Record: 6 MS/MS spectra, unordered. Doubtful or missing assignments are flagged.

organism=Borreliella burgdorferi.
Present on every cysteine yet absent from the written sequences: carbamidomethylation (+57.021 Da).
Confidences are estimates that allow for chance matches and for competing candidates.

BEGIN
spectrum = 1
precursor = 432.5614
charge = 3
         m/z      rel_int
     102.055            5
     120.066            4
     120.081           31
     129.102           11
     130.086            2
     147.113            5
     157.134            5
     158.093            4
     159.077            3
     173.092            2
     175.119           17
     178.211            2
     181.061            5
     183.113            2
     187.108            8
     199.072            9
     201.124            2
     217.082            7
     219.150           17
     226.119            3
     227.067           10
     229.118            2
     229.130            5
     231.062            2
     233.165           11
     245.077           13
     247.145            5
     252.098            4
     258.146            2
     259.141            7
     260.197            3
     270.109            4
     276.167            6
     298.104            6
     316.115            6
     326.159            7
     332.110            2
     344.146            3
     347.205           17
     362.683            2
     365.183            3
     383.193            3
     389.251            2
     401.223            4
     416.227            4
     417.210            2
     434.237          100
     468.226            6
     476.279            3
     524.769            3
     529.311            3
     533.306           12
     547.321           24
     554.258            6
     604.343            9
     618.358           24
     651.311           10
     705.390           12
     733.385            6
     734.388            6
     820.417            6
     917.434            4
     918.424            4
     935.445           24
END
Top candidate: VFLN(deam)DTAGSNKK picked at isotope +1
Certainty: secure
Mods: deamidation on N4 | Elemental formula: C56H91N15O20 | Observed mass: 1294.662 Da (M+1 peak)
Explained peaks: 120.081 imm(F), 129.102 y1-H2O, 130.086 y1-NH3, 147.113 y1, 219.150 a2, 247.145 b2, 332.110 int(N(deam)DT), 344.146 int(LN(deam)D), 389.251 y3, 468.226 y9^2, 476.279 y4, 524.769 y10^2, 533.306 y5, 604.343 y6, 705.390 y7, 820.417 y8, 917.434 y9-H2O, 918.424 y9-NH3, 935.445 y9

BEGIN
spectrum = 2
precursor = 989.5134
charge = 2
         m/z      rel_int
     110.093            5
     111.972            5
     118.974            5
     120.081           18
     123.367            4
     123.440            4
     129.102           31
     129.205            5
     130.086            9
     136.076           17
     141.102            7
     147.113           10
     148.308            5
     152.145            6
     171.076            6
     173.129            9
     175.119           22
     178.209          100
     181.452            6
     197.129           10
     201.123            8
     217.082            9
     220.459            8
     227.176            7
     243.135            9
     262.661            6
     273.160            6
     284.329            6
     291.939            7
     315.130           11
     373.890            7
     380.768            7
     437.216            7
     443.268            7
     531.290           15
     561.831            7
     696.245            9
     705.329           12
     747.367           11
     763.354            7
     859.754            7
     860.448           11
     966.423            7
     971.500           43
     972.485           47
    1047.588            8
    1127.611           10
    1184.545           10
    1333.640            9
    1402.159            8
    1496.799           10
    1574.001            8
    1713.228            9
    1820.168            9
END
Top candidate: not identified
Observed mass: 1977.012 Da

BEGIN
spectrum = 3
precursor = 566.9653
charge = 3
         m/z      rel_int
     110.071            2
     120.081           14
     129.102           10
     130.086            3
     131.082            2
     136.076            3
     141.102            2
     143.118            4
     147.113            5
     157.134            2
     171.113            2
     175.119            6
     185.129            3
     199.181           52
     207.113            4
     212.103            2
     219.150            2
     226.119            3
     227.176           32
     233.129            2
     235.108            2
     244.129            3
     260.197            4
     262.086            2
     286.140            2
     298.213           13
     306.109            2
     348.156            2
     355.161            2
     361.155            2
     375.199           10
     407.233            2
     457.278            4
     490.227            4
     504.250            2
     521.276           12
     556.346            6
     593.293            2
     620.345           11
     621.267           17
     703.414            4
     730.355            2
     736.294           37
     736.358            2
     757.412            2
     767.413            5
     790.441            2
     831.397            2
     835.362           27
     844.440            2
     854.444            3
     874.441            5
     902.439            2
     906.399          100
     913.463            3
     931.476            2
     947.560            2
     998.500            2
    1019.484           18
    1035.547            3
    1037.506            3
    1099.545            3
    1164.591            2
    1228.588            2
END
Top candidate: ILDKETGSSFVNM(ox)IK picked at isotope +1
Certainty: secure
Mods: oxidation on M13 | Elemental formula: C74H124N18O25S | Observed mass: 1697.874 Da (M+1 peak)
Explained peaks: 120.081 imm(F), 129.102 y1-H2O, 130.086 y1-NH3, 147.113 y1, 199.181 a2, 227.176 b2, 260.197 y2, 361.155 int(VNM(ox)), 407.233 y3, 457.278 y4-CH4SO, 504.250 y4-NH3, 521.276 y4, 556.346 y5-CH4SO, 620.345 y5, 703.414 y6-CH4SO, 736.358 y13^2, 757.412 b7, 767.413 y6, 790.441 y7-CH4SO, 844.440 b8, 854.444 y7, 913.463 b9-H2O, 931.476 b9, 998.500 y9, 1035.547 y10-CH4SO, 1099.545 y10, 1164.591 y11-CH4SO, 1228.588 y11

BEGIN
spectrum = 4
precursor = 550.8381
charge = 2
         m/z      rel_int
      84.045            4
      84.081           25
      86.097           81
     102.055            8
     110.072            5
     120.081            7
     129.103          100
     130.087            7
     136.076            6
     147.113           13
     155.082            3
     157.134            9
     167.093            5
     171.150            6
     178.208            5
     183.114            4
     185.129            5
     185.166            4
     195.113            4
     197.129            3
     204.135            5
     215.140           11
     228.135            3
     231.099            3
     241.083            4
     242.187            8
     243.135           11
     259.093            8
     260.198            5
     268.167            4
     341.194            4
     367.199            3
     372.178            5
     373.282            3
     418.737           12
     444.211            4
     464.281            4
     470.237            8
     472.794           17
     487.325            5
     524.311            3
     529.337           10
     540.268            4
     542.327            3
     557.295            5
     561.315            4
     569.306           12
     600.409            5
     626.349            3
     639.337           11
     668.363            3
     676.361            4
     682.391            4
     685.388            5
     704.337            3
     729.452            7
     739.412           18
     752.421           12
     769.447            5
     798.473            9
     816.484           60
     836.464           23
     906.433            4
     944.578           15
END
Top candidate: (ac)-IKSEINLLK picked at isotope +1
Certainty: secure
Mods: acetylation on the N-terminus | Elemental formula: C50H90N12O15 | Observed mass: 1099.662 Da (M+1 peak)
Explained peaks: 84.045 imm(E-H2O), 84.081 imm(K-NH3), 86.097 imm(L/I), 102.055 imm(E), 129.103 y1-H2O, 130.087 y1-NH3, 147.113 y1, 242.187 y2-H2O, 260.198 y2, 373.282 y3, 444.211 int(SEIN), 464.281 y8-NH3^2, 472.794 y8^2, 487.325 y4, 600.409 y5, 729.452 y6, 798.473 y7-H2O, 816.484 y7, 944.578 y8

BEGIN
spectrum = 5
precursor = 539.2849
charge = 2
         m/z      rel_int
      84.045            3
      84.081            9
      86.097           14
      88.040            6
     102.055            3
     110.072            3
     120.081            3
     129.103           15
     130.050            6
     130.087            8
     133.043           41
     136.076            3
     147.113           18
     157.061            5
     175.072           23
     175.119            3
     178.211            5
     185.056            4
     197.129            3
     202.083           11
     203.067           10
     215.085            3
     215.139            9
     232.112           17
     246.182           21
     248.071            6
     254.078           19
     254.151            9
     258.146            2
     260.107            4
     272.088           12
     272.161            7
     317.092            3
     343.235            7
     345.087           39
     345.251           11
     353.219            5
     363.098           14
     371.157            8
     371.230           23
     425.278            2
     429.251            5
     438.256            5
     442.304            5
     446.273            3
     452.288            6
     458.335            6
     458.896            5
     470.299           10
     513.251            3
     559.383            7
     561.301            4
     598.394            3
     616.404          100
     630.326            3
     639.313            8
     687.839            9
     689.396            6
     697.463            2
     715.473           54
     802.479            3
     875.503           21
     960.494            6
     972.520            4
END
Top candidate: SCDVIKDLK
Certainty: secure
Mods: only the fixed ones | Elemental formula: C45H80N12O16S | Precursor error: +1.5 ppm | Observed mass: 1076.555 Da
Explained peaks: 84.081 imm(K-NH3), 86.097 imm(L/I), 88.040 imm(D), 129.103 y1-H2O, 130.087 y1-NH3, 133.043 imm(C(cam)), 147.113 y1, 248.071 b2, 345.087 b3-H2O, 363.098 b3, 470.299 int(IKDL), 598.394 y5-H2O, 616.404 y5, 697.463 y6-H2O, 715.473 y6, 972.520 y8-H2O

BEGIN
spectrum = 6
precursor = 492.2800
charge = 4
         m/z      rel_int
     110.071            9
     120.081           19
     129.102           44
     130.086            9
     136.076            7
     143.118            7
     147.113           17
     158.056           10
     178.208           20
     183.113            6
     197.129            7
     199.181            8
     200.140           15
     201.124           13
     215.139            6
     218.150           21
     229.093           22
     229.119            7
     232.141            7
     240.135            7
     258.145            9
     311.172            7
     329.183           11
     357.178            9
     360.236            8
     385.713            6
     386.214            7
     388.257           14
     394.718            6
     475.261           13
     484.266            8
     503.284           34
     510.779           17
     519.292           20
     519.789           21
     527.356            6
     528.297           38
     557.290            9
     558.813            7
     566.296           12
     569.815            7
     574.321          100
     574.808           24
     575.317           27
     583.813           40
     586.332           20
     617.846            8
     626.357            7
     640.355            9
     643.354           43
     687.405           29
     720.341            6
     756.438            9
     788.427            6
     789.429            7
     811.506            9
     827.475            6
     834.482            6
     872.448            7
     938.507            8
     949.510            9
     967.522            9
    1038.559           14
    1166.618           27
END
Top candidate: EVKRPELDAQIIAN(deam)GIAK
Certainty: secure
Mods: deamidation on N14 | Elemental formula: C86H148N24O28 | Precursor error: +0.7 ppm | Observed mass: 1965.091 Da
Explained peaks: 129.102 y1-H2O, 130.086 y1-NH3, 147.113 y1, 200.140 y2-H2O, 201.124 a2, 218.150 y2, 229.119 b2, 357.178 int(IAN(deam)G), 388.257 y4, 475.261 b8-H2O^2, 484.266 b8^2, 503.284 y5, 510.779 b9-H2O^2, 519.789 b9^2, 557.290 y6-NH3, 574.321 y6, 574.808 b10-H2O^2, 575.317 b10-H2O^2 13C, 583.813 b10^2, 640.355 b11^2, 687.405 y7, 834.482 b7-H2O, 949.510 b8-H2O, 967.522 b8, 1038.559 b9, 1166.618 b10